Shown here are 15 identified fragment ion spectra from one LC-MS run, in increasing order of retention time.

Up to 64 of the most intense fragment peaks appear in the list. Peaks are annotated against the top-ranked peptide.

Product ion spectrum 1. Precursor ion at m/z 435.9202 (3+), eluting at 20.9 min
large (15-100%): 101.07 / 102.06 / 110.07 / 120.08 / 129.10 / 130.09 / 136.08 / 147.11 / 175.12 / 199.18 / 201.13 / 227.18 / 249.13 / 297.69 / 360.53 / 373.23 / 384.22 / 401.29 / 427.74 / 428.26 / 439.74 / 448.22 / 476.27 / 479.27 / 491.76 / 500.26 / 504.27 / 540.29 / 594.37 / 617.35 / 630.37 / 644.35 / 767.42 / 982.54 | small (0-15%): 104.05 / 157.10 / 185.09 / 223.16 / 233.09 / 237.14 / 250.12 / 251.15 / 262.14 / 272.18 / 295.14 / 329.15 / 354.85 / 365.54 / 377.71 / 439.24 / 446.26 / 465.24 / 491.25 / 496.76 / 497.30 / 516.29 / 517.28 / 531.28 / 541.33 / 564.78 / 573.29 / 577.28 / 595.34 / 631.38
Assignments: y1-H2O 129.10 | Imm-F 120.08 | y1 147.11 | y5 630.37 | Imm-E 102.06 | b4 428.26 | y7++ 439.74 | y1-NH3 130.09
Best candidate: ASIRTFTPREK
Match probability: 0.90
Modified residues: none | Formula: C57H96N18O17 | Monoisotopic mass: 1304.7201 Da | Mass error: +14.3 ppm | Organism: Homo sapiens

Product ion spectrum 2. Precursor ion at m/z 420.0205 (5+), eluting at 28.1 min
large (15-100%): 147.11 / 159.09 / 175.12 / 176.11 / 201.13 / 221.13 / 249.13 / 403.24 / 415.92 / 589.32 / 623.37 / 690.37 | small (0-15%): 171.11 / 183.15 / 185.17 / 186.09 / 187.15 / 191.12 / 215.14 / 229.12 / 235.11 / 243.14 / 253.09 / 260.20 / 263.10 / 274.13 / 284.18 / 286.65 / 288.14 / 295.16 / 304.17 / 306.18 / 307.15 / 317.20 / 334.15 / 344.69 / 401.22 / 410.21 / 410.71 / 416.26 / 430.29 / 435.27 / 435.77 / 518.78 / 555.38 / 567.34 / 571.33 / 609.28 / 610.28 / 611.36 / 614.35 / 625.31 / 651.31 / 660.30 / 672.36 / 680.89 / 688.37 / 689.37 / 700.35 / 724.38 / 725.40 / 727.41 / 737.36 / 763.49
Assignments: y1 175.12 | y4 430.29 | y3 317.20 | y5++ 284.18 | b12++ 660.30 | y5 567.34 | y10++ 518.78
Best candidate: C(+57.02)DLHAVNIHGDSPLHIAAR
Match probability: 0.90
Modified residues: carbamidomethylation on C1 | Formula: C89H142N30O27S | Monoisotopic mass: 2095.0381 Da | Mass error: +13.3 ppm | Organism: Homo sapiens

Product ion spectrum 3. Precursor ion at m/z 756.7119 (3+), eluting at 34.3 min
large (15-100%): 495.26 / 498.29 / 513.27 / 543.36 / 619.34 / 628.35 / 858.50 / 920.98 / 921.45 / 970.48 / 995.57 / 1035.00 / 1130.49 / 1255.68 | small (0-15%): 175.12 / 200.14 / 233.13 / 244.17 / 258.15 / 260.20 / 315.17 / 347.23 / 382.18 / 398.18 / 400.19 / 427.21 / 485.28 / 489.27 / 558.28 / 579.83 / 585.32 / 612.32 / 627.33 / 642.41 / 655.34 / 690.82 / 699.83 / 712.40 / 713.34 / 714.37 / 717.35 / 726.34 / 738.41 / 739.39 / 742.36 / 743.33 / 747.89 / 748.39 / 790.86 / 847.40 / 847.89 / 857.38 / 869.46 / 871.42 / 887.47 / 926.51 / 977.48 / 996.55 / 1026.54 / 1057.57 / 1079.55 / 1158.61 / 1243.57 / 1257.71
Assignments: b9++ 513.27 | b16++ 921.45 | y17++ 1035.00 | y9 1130.49 | y1 175.12 | y3 427.21 | b2 200.14 | y10 1243.57 | y14++ 847.40 | b3 315.17 | y12++ 726.34 | y16++ 977.48 | y13++ 790.86 | y7 857.38 | y11++ 690.82
Best candidate: AKDIFIEAHLC(+57.02)LNNSDHDR
Match probability: 0.90
Modified residues: carbamidomethylation on C11 | Formula: C96H150N30O32S | Monoisotopic mass: 2267.0753 Da | Mass error: +17.0 ppm | Organism: Homo sapiens

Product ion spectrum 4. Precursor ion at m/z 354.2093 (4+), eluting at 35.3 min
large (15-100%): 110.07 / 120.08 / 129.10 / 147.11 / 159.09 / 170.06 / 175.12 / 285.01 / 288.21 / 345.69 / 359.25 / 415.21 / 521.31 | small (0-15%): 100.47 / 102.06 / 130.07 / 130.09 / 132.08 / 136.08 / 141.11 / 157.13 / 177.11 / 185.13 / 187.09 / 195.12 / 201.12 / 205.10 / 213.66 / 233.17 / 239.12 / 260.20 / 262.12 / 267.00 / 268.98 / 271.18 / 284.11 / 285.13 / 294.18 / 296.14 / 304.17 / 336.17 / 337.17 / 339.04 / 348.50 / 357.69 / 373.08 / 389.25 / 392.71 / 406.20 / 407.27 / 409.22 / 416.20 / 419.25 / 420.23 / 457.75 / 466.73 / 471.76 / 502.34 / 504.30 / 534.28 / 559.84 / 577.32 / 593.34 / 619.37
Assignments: b8++ 415.21 | y3 359.25 | y1 175.12 | y2 288.21 | Imm-H 110.07 | int(PAIHD) 534.28 | int(THP) 336.17 | b7++ 357.69 | y7++ 419.25 | b3 296.14 | b8-H2O++ 406.20 | y2-NH3 271.18 | b9++ 471.76 | y11-H2O++ 619.37 | b6 577.32 | y10++ 559.84
Best candidate: GTHPAIHDILALR
Match probability: 0.99
Modified residues: none | Formula: C63H104N20O17 | Monoisotopic mass: 1412.7888 Da | Mass error: +13.6 ppm | Organism: Homo sapiens

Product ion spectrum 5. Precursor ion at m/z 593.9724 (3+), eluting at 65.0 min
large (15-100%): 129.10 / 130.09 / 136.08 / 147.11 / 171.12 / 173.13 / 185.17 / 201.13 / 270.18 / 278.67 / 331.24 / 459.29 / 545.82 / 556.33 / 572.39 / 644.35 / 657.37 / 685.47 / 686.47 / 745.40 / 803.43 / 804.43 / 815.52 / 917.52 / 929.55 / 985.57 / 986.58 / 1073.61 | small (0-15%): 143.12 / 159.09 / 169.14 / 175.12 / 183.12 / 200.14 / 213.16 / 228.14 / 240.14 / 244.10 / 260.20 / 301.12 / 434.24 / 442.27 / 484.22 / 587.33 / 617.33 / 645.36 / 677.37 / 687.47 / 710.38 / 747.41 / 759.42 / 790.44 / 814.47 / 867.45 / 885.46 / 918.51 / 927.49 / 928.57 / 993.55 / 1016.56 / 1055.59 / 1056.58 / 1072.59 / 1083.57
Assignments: y5 556.33 | a2 185.17 | y6 657.37 | Imm-Y 136.08 | y5++ 278.67 | y1 175.12 | b2 213.16 | y8 885.46 | y8-H2O++ 434.24 | y8-H2O 867.45 | b5 617.33
Best candidate: IVQEFYDPMTPVNAR
Match probability: 0.90
Modified residues: none | Formula: C80H122N20O24S | Monoisotopic mass: 1778.8662 Da | Mass error: +16.4 ppm | Organism: Homo sapiens

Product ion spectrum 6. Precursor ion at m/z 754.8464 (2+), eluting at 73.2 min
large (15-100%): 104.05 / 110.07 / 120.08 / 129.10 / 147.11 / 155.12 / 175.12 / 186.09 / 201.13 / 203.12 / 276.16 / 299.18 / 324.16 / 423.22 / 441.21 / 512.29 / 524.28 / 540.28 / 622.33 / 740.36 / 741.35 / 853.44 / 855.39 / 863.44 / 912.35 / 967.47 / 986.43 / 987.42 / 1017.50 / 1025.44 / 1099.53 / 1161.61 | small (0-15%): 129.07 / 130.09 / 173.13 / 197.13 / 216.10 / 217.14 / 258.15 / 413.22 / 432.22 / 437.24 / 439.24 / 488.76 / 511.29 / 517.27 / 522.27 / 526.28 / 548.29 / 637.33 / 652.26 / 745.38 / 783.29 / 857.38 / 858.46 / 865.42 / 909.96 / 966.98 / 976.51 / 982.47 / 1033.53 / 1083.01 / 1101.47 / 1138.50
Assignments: y7 912.35 | y8 1025.44 | Imm-M 104.05 | y1 175.12 | y6 783.29 | y9 1138.50 | b2 129.07 | y5 652.26
Best candidate: AGQNLLEMMAC(+57.02)DR
Match probability: 0.90
Modified residues: carbamidomethylation on C11 | Formula: C59H101N19O21S3 | Monoisotopic mass: 1507.6582 Da | Mass error: +13.3 ppm
Probable co-eluting peptide: TTTHVPPELGQIMDSETFEK, charge 3, m/z 754.04; its peaks: y1 147.11 | y2 276.16 | y3 423.22 | b4 441.21 | y4 524.28 | b5 540.28 | b8 863.44 | b9 976.51 | b10 1033.53

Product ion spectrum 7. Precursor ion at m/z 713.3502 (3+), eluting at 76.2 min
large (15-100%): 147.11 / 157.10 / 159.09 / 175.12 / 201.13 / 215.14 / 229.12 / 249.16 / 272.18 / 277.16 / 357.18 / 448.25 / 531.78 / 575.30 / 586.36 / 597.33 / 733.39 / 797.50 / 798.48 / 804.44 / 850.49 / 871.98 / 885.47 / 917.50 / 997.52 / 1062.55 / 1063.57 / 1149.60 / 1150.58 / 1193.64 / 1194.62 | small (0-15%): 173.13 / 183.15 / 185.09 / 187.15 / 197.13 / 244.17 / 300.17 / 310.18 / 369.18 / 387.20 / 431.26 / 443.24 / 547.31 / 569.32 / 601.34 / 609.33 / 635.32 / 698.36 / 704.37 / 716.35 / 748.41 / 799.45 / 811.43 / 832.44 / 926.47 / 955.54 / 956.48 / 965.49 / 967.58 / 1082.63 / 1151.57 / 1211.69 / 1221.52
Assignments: y6 733.39 | y7 804.44 | Imm-W 159.09 | y1 147.11 | y4 448.25 | y8 917.50 | y5 547.31 | b11 1221.52
Best candidate: SQQYEQAADAELAWVAETK
Match probability: 0.90
Modified residues: none | Formula: C93H140N24O34 | Monoisotopic mass: 2136.9964 Da | Mass error: +15.1 ppm | Organism: Homo sapiens

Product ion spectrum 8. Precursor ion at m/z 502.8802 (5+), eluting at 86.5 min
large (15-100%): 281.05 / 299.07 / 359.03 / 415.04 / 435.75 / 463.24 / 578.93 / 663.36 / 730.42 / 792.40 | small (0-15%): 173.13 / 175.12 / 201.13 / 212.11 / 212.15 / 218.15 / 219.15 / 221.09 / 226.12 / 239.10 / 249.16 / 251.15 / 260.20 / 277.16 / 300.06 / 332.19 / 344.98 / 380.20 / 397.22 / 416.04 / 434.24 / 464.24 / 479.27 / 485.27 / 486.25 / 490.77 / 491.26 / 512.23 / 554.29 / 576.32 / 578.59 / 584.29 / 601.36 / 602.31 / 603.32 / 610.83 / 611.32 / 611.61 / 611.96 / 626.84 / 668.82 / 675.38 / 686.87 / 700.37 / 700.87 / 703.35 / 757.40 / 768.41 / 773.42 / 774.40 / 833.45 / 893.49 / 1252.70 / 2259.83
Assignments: y8++ 435.75 | b11++ 626.84 | b12++ iso1 700.87 | b12++ 700.37 | a2 201.13 | y9-NH3++ 491.26 | y7 773.42 | y2 260.20 | b4 486.25
Best candidate: DLKEPDRIVGEFLQPGGYHVLK
Match probability: 0.90
Modified residues: none | Formula: C115H180N30O33 | Monoisotopic mass: 2509.3329 Da | Mass error: +12.6 ppm | Organism: Homo sapiens

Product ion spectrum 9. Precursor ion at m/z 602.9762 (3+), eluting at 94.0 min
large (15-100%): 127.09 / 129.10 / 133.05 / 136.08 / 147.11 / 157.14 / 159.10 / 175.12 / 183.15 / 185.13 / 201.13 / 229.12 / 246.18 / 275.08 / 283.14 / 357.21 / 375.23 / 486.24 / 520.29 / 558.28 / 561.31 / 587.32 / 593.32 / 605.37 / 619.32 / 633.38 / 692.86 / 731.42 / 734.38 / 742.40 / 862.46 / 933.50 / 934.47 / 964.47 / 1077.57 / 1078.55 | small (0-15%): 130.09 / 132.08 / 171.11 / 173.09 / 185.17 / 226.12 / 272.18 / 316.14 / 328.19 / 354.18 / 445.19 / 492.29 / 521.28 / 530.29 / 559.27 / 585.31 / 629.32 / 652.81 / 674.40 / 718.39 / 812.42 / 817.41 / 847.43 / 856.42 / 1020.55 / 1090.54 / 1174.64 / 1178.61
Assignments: y6 731.42 | y7 862.46 | b3 275.08 | y1-H2O 129.10 | Imm-C(cam) 133.05 | y4 561.31 | y2 246.18 | y1 147.11 | y3-H2O 357.21 | b6 558.28 | Imm-W 159.10 | int(GLWE) 486.24 | y3 375.23 | y8 933.50 | y9 1020.55 | b7 629.32 | y5 674.40 | y1-NH3 130.09 | y11 1178.61 | b5 445.19 | b10-H2O 856.42
Best candidate: GGC(+57.02)VALATGSAMGLWEVK
Match probability: 0.99
Modified residues: carbamidomethylation on C3 | Formula: C78H127N21O24S2 | Monoisotopic mass: 1805.8804 Da | Mass error: +14.6 ppm | Organism: Homo sapiens

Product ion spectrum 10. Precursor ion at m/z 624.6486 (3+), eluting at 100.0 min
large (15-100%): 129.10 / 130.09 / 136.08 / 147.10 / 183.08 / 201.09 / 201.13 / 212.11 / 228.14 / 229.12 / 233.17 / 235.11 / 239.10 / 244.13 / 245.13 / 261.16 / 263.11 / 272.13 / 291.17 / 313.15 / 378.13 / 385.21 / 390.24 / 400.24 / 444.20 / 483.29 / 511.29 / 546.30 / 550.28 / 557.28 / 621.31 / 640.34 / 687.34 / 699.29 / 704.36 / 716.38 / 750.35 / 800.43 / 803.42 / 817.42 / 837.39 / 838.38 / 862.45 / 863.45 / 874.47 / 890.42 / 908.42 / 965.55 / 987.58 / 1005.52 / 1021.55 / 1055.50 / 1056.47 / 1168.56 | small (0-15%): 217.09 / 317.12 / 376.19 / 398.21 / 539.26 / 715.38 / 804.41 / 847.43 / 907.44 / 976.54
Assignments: a2 233.17 | y8 837.39 | y9 908.42 | y6 621.31 | int(PNT) 313.15 | y10 1055.50 | b6 704.36 | y1-H2O 129.10 | y3 291.17 | b2 261.16 | y7 750.35 | y5 550.28 | int(VGS) 244.13 | y4 390.24 | b6-NH3 687.34 | y11 1168.56 | y1-NH3 130.09 | b7-NH3 800.43 | y9-H2O 890.42
Best candidate: LFPNTMLFASEAC(+57.02)VGSK
Match probability: 0.99
Modified residues: carbamidomethylation on C13 | Formula: C83H130N20O25S2 | Monoisotopic mass: 1870.8957 Da | Mass error: +15.1 ppm | Organism: Homo sapiens

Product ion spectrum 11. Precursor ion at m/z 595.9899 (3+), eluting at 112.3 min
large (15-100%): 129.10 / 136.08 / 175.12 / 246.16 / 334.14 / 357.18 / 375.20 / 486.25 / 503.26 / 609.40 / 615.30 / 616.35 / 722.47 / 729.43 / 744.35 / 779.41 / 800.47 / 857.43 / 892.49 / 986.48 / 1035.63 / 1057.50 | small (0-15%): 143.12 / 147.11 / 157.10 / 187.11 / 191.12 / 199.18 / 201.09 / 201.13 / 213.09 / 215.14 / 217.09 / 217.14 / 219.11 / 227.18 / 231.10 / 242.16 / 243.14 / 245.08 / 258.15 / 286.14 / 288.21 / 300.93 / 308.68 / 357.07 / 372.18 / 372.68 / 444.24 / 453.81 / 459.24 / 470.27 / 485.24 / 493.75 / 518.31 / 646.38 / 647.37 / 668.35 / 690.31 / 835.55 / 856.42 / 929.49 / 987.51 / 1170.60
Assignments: y5 616.35 | y4 503.26 | y6 729.43 | y7 800.47 | b6 744.35 | b9 1057.50 | y2 246.16 | y1 175.12 | y3 375.20 | b4 486.25 | b7 857.43 | b8 986.48 | b5 615.30 | b10 1170.60 | b2 245.08 | int(IE) 243.14 | y5++ 308.68 | b6++ 372.68 | y4-H2O 485.24 | int(IE-CO) 215.14 | int(EA) 201.09 | int(IEE) 372.18
Best candidate: DEKIEELEALLQEAR
Match probability: 0.99
Modified residues: none | Formula: C76H128N20O29 | Monoisotopic mass: 1784.9156 Da | Mass error: +18.0 ppm | Organism: Homo sapiens

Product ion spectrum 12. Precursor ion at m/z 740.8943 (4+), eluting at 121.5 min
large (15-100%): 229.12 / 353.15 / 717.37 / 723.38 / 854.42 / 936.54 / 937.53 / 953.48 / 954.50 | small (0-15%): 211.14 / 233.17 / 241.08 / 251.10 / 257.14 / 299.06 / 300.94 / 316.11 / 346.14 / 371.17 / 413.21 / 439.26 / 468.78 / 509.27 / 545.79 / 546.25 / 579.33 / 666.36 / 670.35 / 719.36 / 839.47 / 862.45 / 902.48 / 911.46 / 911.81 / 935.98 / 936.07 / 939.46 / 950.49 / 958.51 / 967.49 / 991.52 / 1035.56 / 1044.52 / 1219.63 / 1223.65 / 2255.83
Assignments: y8 854.42 | y7 723.38 | y9 953.48 | b2 229.12 | y13++ 717.37 | b15++ 862.45 | y24+++ 911.46 | y16++ 902.48 | y11-H2O 1219.63 | y6 666.36 | b16++ 935.98 | y10++ 545.79 | y11+++ 413.21
Best candidate: LDFTVEHDSLKIEPVFHVMGFSVTGR
Match probability: 0.90
Modified residues: none | Formula: C135H206N34O39S | Monoisotopic mass: 2959.4902 Da | Mass error: +19.5 ppm

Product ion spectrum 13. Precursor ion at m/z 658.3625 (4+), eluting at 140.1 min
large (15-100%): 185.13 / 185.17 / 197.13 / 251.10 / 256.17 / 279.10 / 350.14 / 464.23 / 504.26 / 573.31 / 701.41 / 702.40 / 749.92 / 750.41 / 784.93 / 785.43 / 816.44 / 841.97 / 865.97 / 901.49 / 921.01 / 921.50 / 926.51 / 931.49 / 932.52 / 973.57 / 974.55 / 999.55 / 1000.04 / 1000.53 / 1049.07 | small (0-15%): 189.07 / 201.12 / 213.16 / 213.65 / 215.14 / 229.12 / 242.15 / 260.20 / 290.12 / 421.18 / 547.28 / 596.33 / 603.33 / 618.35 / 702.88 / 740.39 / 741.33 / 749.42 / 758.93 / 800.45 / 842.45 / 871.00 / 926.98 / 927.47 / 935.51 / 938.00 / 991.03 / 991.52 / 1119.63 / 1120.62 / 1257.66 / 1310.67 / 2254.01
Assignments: a2 251.10 | b2 279.10 | y16++ iso1 1000.04 | b3 350.14 | y16++ 999.55 | y17++ 1049.07 | y8 973.57 | int(AAI) 256.17 | y15-NH3++ 926.51 | y16-NH3++ iso1 991.52 | b4 421.18 | y14++ 871.00 | b16++ 927.47 | y16-NH3++ 991.03
Best candidate: DYAAIVEQNLQHFKPVFQLLEK
Match probability: 0.90
Modified residues: none | Formula: C123H188N30O34 | Monoisotopic mass: 2629.3904 Da | Mass error: +11.6 ppm | Organism: Homo sapiens

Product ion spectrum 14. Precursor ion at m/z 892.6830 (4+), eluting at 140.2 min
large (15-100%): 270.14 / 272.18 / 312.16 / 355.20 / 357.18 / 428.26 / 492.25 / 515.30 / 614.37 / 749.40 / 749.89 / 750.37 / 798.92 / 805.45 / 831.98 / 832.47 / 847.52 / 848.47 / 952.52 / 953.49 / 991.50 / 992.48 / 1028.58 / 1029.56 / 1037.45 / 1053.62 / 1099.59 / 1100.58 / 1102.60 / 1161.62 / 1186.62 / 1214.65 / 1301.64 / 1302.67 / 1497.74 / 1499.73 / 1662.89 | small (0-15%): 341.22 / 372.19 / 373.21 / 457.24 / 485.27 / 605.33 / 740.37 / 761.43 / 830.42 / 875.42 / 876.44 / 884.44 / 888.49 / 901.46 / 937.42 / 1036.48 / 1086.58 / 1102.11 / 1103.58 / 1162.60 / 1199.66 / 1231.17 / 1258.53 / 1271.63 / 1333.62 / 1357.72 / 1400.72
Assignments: y9 991.50 | y5 515.30 | y2 272.18 | y6 614.37 | y4 428.26 | b4 372.19 | y8 876.44 | b5 485.27 | y7 761.43 | y13 1333.62
Best candidate: TAQAIFDDSYLGYSVAVGDFNGDGIDDFVSGVPR
Match probability: 0.90
Modified residues: none | Formula: C159H231N39O55 | Monoisotopic mass: 3566.6478 Da | Mass error: +15.4 ppm | Organism: Homo sapiens

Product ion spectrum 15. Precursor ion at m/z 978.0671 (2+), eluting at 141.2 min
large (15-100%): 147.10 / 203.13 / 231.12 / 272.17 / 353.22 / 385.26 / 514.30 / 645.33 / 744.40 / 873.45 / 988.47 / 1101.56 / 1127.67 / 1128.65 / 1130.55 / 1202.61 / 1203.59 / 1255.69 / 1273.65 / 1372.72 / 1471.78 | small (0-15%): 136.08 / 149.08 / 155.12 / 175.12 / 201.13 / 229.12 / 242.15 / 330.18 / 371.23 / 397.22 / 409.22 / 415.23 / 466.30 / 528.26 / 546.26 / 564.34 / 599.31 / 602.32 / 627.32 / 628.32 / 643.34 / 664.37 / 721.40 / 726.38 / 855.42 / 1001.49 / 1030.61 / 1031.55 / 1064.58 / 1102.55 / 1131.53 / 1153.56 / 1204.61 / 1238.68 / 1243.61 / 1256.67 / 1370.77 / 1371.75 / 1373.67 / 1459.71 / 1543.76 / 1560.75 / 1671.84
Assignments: y10 1127.67 | y13 1471.78 | b4-H2O 353.22 | y12 1370.77 | y1 175.12 | y9 1030.61 | b4 371.23 | y10++ 564.34 | y6 721.40 | y11-NH3 1238.68 | y3 409.22 | b5-H2O 466.30
Best candidate: GILSITDQPPLVQAIFSR
Match probability: 0.90
Modified residues: none | Formula: C89H147N23O26 | Monoisotopic mass: 1954.0888 Da | Mass error: +15.8 ppm | Organism: Homo sapiens
Probable co-eluting peptide: VMVDSLVEQEIQTSVATLDETEELPR, charge 3, m/z 977.84; its peaks: b2 231.12 | y2 272.17 | y4 514.30 | b6 645.33 | b7 744.40 | b8 873.45 | y8 988.47 | b10 1130.55 | y11 1273.65

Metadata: Organism: Homo sapiens. Recorded for this sample: strain: HK-2; material: cells. The digestion used trypsin. The measurements used Q Exactive as the mass spectrometer and HCD for fragmentation.